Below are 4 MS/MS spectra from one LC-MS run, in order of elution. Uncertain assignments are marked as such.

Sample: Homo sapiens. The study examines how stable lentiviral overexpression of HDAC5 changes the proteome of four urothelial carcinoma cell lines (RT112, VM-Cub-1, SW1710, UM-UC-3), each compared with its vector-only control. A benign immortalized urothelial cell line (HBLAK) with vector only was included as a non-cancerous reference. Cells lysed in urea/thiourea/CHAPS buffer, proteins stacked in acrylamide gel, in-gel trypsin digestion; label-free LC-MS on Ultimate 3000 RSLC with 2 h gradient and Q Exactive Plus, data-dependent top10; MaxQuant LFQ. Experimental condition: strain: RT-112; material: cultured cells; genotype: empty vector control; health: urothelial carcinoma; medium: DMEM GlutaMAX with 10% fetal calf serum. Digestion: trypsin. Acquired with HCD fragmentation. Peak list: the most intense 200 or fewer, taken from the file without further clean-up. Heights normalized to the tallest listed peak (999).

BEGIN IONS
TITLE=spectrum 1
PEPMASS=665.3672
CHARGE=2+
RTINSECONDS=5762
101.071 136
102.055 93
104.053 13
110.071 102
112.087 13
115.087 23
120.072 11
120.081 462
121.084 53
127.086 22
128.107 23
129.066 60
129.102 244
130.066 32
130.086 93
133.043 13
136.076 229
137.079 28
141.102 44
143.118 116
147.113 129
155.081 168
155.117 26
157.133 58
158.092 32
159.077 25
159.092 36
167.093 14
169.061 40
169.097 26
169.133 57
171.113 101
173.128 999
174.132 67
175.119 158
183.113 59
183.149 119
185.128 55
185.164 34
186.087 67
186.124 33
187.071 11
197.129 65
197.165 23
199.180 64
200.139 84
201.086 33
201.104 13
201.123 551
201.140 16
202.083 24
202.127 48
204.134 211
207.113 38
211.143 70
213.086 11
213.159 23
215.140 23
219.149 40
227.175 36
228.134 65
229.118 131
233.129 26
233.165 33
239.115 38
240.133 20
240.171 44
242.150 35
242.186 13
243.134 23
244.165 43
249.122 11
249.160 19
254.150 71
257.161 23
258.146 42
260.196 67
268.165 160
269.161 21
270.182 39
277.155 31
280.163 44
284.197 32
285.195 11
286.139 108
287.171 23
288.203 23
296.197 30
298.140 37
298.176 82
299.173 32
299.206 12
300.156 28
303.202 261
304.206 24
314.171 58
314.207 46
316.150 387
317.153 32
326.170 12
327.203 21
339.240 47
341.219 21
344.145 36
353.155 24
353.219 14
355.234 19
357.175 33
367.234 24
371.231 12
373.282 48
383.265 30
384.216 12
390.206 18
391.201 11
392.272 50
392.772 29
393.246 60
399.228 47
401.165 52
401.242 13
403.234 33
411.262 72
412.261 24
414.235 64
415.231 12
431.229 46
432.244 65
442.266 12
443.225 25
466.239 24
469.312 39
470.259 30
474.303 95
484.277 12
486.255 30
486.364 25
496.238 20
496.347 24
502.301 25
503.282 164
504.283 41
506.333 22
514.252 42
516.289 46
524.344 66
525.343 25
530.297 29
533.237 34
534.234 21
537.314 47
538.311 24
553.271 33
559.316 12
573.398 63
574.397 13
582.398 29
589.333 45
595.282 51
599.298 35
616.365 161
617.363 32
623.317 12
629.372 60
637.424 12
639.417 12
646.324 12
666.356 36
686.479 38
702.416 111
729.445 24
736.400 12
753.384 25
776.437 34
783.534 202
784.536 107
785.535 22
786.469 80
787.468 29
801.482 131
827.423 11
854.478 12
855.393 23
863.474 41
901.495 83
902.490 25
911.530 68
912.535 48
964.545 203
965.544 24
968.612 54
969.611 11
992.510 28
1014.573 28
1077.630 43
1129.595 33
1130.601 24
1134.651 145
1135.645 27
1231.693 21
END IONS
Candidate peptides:
- SLDLDGIIAEVK(cam) (prob. 0.25)
- SLDLDGIIAE(cam)VK (prob. 0.20)
- none of these (prob. 0.55)
Peak labels, taking the likeliest candidate:
imm(E) 102.055
a2 173.128
a2 13C 174.132
b2-H2O 183.113
y1-H2O 186.124
b2 201.123
b2 13C 202.127
y1 204.134
GII internal 284.197
LDG internal 286.139
b3-H2O 298.140
AEV internal 300.156
y2 303.202
y2 13C 304.206
IAE internal 314.171
b3 316.150
b3 13C 317.153
DLD internal 344.145
GIIA internal 355.234
DLDG internal 401.165
y3-H2O 414.235
y3 432.244
y4-NH3 486.255
y4 503.282
y4 13C 504.283
y5 616.365
y5 13C 617.363
y6 729.445
y7 786.469
y7 13C 787.468
y8 901.495
y9 1014.573

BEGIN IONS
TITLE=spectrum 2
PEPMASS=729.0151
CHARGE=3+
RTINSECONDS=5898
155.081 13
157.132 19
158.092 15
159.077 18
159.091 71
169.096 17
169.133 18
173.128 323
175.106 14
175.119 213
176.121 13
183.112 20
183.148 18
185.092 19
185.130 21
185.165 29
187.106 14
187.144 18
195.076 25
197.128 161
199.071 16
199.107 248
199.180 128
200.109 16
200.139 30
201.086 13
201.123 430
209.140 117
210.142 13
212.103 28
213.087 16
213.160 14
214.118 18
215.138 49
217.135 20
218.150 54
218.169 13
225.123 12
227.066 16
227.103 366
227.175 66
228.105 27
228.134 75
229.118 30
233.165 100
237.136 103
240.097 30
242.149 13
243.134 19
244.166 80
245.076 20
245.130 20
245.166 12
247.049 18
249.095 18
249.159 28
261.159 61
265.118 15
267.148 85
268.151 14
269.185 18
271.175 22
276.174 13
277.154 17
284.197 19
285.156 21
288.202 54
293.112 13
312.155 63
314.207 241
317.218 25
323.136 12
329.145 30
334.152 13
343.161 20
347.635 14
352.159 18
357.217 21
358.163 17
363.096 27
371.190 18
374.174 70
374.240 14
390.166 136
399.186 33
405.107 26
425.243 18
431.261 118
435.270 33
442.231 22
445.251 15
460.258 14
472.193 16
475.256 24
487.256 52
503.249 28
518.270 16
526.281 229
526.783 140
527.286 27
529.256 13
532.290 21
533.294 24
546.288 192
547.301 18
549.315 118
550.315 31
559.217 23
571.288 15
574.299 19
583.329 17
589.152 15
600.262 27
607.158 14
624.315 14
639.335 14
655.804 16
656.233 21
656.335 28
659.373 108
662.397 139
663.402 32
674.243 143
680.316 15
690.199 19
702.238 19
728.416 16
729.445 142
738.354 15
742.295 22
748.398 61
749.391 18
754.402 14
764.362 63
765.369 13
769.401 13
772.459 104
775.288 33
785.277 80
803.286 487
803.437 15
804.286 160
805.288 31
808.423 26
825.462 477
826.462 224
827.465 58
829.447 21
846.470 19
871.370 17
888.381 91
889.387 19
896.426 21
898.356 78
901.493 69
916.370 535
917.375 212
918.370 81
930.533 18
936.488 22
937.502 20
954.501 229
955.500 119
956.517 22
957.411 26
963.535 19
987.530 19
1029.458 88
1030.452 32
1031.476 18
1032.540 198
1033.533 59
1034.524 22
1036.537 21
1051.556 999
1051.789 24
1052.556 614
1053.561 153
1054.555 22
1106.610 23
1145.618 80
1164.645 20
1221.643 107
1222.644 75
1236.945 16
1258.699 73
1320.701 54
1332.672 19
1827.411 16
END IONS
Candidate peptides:
- IM(ox)DNC(cam)EELIPEYLNFIR (prob. 0.99)
Peak labels:
y1-NH3 158.092
y1 175.119
y1 13C 176.121
b2-CH4SO 197.128
y2-NH3 271.175
y2 288.202
b3-CH4SO 312.155
PEY internal 390.166
y3 435.270
IPEY internal 503.249
y8++ 526.281
y8++ 13C 526.783
y8++ 13C2 527.286
y4-NH3 532.290
y4 549.315
y4 13C 550.315
y5 662.397
y5 13C 663.402
PEYLNF internal 764.362
PEYLNF internal 13C 765.369
y6 825.462
y6 13C 826.462
y6 13C2 827.465
y7-H2O 936.488
y7 954.501
y7 13C 955.500
y8 1051.556
y8 13C 1052.556
y8 13C2 1053.561
y8 13C3 1054.555
y9 1164.645

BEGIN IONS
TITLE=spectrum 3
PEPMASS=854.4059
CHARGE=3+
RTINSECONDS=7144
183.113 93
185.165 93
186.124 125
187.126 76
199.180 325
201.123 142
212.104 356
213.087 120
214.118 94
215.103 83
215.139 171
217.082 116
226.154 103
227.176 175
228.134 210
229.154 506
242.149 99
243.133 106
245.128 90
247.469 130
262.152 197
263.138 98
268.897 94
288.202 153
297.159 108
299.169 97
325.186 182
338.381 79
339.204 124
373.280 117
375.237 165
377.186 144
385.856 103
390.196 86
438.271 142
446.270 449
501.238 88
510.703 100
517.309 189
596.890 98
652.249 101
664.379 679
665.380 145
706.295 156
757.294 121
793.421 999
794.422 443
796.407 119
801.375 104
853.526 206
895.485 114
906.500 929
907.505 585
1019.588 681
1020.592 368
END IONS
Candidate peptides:
- TGTETDTC(cam)TAC(cam)AGTLILEFAALSR selected as M+2 (prob. 0.90)
Protein: ER degradation-enhancing alpha-mannosidase-like protein 3 (EDEM3, Q9BZQ6)
Peak labels:
LS-H2O internal 183.113
LI-CO internal 199.180
LS internal 201.123
TL internal 215.139
TD internal 217.082
LI internal 227.176
LE internal 243.133
y2-NH3 245.128
y2 262.152
y3 375.237
y4 446.270
y5 517.309
y6 664.379
y6 13C 665.380
b7 706.295
y7 793.421
y7 13C 794.422
y8 906.500
y8 13C 907.505
y9 1019.588
y9 13C 1020.592

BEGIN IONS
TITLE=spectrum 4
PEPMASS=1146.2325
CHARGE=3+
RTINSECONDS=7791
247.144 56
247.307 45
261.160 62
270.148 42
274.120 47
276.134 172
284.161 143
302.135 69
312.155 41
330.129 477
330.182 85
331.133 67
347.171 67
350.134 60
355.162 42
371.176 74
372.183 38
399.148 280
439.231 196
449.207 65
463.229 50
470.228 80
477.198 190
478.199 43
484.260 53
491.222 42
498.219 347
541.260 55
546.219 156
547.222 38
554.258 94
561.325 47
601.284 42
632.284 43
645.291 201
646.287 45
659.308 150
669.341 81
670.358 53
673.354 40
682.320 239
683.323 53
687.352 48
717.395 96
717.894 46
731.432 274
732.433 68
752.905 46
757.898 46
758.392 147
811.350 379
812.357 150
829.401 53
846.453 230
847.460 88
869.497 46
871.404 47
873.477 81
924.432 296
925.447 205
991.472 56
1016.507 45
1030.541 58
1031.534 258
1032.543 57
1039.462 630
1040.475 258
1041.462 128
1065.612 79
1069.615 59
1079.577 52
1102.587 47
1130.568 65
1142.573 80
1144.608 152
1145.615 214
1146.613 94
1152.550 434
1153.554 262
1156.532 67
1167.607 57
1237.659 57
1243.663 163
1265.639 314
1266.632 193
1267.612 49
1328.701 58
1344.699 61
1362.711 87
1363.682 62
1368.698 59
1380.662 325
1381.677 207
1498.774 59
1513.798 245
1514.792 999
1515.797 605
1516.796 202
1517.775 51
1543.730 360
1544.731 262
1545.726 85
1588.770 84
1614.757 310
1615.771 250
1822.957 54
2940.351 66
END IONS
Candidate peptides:
- AADPVSPLLHELTFQAMAYDLLDIEQDTYR selected as M+1 (prob. 0.98)
Protein: Syntaxin-binding protein 2 (STXBP2, Q15833)
Peak labels:
AMA internal 274.120
PVS internal 284.161
DPV internal 312.155
FQA internal 347.171
AYD internal 350.134
b4 355.162
y3 439.231
b6 541.260
y4 554.258
y5 682.320
y5 13C 683.323
y6 811.350
y6 13C 812.357
b9-H2O 846.453
b9-H2O 13C 847.460
y7 924.432
y8 1039.462
a11 1102.587
b11 1130.568
b21++ 1142.573
y9 1152.550
y9 13C 1153.554
b12 1243.663
y10 1265.639
y10 13C 1266.632
b13 1344.699
b25-H2O++ 1368.698
y11 1380.662
y11 13C 1381.677
y12 1543.730
y12 13C 1544.731
y12 13C2 1545.726
y13 1614.757
y13 13C 1615.771